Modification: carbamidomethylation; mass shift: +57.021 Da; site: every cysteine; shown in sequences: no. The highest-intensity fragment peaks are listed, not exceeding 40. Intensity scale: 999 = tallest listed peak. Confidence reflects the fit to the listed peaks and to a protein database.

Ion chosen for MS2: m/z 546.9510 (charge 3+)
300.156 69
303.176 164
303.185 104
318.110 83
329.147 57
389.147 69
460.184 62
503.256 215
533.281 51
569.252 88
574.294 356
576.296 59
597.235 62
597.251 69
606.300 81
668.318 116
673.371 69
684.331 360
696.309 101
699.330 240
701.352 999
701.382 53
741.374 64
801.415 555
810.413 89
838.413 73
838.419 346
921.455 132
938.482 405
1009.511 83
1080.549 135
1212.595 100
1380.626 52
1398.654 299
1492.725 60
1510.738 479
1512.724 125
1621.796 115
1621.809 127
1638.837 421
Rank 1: KLGEMAAHVQAAEQR (prob. 99%)
Molecular formula: C68H115N23O22S
Backbone bonds with an ion: 10 of 14
Protein match: Localization factor PodJL (podJ, B8GXA0)
Protein positions: 302-316
Organism: Caulobacter vibrioides
Residues whose order the peaks leave open: G3-E4, V9-Q10, A12-E13, Q14-R15
Peaks accounted for:
* 300.156 = internal LGE
* 303.176 = y2
* 318.110 = internal GEM
* 389.147 = internal GEMA
* 503.256 = y4
* 533.281 = b10^2
* 574.294 = y5
* 606.300 = y11^2
* 684.331 = b7-NH3
* 699.330 = y13^2
* 801.415 = y7
* 838.419 = b8
* 921.455 = y8-NH3
* 938.482 = y8
* 1009.511 = y9
* 1080.549 = y10
* 1380.626 = y13-NH3
* 1492.725 = y14-H2O
* 1510.738 = y14
* 1638.837 = prec

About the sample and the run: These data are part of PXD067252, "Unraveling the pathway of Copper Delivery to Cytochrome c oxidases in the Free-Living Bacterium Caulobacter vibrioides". The sample originates from Caulobacter vibrioides NA1000. Conditions of this sample: strain: NA1000; material: whole cells. Protease for the digest: trypsin. The spectra were recorded on timsTOF Pro.